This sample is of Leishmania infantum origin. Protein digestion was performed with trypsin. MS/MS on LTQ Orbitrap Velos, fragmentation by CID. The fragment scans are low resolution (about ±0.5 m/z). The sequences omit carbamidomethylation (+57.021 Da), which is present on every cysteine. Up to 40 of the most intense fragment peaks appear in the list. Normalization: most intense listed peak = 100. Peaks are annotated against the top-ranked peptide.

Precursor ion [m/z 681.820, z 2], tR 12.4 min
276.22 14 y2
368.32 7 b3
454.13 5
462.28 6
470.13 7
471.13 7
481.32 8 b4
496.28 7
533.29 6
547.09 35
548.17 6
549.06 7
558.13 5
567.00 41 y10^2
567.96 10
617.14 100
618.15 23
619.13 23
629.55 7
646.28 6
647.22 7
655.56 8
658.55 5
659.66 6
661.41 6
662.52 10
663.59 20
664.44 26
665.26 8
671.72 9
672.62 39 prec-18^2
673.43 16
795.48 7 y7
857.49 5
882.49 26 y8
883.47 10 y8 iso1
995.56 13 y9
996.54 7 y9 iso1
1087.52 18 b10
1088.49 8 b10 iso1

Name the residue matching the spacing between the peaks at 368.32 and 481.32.
A difference of 113.00 is observed; it matches leucine or isoleucine (L/I), residue mass 113.08.

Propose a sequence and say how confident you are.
{"TEHLSSSMVDTR": 0.99}

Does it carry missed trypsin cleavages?
Count: 0.